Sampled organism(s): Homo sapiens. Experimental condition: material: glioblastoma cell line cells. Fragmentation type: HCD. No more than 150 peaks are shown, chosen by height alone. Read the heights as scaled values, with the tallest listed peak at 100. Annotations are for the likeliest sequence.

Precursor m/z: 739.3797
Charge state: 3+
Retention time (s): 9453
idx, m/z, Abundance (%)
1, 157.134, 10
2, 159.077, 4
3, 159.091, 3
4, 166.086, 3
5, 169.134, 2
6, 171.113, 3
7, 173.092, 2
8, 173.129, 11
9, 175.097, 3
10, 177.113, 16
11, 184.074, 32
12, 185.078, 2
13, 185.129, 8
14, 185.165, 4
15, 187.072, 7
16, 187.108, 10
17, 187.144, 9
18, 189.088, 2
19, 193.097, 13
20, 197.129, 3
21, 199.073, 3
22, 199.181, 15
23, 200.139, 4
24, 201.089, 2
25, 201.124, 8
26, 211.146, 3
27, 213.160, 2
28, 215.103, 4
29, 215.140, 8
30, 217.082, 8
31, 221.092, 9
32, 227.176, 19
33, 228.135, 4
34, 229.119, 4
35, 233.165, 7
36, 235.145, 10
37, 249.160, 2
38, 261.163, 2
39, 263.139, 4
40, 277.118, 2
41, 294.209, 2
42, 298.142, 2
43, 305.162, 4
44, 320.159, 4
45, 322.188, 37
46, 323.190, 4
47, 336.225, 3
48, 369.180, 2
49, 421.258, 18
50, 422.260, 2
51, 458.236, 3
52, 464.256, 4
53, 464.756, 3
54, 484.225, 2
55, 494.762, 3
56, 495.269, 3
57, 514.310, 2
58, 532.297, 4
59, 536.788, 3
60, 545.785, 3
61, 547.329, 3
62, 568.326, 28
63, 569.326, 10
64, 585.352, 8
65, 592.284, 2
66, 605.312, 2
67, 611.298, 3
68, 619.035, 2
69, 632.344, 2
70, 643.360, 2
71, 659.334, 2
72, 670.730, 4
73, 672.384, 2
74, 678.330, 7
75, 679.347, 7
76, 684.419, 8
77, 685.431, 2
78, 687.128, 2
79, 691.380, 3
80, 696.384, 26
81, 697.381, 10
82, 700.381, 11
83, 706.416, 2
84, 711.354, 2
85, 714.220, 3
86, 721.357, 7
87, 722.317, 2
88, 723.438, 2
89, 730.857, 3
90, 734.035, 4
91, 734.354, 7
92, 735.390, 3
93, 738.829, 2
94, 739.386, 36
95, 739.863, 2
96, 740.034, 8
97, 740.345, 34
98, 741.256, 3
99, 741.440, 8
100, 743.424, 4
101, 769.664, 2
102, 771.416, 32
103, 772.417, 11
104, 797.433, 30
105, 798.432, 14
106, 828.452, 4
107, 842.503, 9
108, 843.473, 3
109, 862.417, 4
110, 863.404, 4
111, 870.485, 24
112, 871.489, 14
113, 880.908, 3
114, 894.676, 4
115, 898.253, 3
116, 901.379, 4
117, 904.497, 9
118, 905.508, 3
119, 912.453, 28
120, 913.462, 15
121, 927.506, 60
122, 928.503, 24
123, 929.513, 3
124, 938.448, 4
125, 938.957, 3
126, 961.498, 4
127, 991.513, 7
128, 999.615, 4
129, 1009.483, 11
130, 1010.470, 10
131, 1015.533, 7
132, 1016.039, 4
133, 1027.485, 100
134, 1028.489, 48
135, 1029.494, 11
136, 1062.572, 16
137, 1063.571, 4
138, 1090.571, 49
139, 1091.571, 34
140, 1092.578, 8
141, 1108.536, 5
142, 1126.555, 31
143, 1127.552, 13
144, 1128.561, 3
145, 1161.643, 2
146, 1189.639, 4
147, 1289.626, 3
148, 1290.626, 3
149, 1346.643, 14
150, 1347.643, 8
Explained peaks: 166.086 y1 +F, 322.188 y2 +R, 421.258 y3 +V, 568.326 y4 +F, 696.384 y5 +Q, 797.433 y6 +T, 912.453 y7 +D, 1027.485 y8 +D, 1126.555 y9 +V, 1289.626 y10 +Y, 1346.643 y11 +G, 1015.533 y17 2+, 187.072 b2 +GE, 700.381 b6, 771.416 b7 +A, 870.485 b8 +V, 927.506 b9 +G, 464.256 b9 2+, 1090.571 b10 +Y, 545.785 b10 2+, 1189.639 b11 +V, 305.162 y2-NH3, 1009.483 y8-H2O, 1108.536 y9-H2O, 536.788 b10-H2O 2+, 159.077 a2, 672.384 a6, 743.424 a7, 1062.572 a10, 1161.643 a11, 157.134 int IA-CO, 171.113 int AV, 185.129 int IA, 187.108 int VD-CO, 189.088 int DT-CO, 193.097 int GY-CO, 199.073 int DT-H2O, 215.103 int VD, 217.082 int DT, 221.092 int GY, 228.135 int AVG, 233.165 int FI-CO, 235.145 int YV-CO, 261.163 int FI, 263.139 int YV, 320.159 int VGY, 585.352 int PRFIA, 684.419 int PRFIAV, 323.190 y2 M+1, 422.260 y3 M+1, 464.756 b9 2+ M+1, 569.326 y4 M+1, 697.381 y5 M+1, 772.417 b7 M+1, 798.432 y6 M+1, 871.489 b8 M+1, 913.462 y7 M+1, 928.503 b9 M+1, 929.513 b9 M+2, 1016.039 y17 2+ M+1, 1028.489 y8 M+1, 1029.494 y8 M+2, 1063.571 a10 M+1, 1091.571 b10 M+1, 1092.578 b10 M+2, 1127.552 y9 M+1, 1128.561 y9 M+2, 1290.626 y10 M+1, 1347.643 y11 M+1
Sequences that fit: {"GEPRFIAVGYVDDTQFVRF": 0.99}
Molecular formula: C103H150N26O29; Theoretical neutral mass: 2215.1062 Da; Share of listed intensity explained: 68%; Cleavages seen: 14 of 18; Neutral mass: 2215.117 Da; Residues whose order the peaks leave open: G1-E2, P3-I6